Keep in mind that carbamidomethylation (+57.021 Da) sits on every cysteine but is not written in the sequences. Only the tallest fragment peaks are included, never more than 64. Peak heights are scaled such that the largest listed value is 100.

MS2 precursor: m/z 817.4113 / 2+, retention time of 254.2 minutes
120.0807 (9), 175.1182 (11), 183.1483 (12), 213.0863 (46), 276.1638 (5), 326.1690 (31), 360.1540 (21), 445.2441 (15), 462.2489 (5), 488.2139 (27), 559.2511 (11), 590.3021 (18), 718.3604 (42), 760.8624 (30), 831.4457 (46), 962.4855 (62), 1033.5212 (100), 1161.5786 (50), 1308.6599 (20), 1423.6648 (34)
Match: LPDFQAMLQQWTR
Conf.: near certain
Calculated monoisotopic mass: 1632.8082 Da
Error: -0.1 ppm
Intensity explained: 97%
Bond coverage: 12 of 12
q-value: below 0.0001
Protein's organism: Pseudomonas putida
Peak assignments: y1 (175.1182) | y2 (276.1638) | y3 (462.2489) | y4 (590.3021) | y5 (718.3604) | y6 (831.4457) | y7 (962.4855) | y8 (1033.5212) | y9 (1161.5786) | y10 (1308.6599) | y11 (1423.6648) | y12++ (760.8624) | b3 (326.1690) | a2 (183.1483) | internal-PD (213.0863) | internal-PDF (360.1540) | internal-PDFQ (488.2139) | internal-PDFQA (559.2511) | F immonium (120.0807)

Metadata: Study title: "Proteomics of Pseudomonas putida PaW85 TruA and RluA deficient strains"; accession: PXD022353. Sample source (organism): Pseudomonas putida KT2440. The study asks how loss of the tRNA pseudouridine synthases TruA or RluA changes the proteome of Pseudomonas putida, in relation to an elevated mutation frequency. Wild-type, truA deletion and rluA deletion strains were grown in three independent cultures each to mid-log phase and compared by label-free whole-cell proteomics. Experimental condition: strain: PaW85 (KT2440 isogenic); material: whole cells; genotype: wild type; medium: M9 glucose + casamino acids; time: mid-log phase. The digest was prepared with trypsin. The experiment used LTQ Orbitrap XL as its mass spectrometer.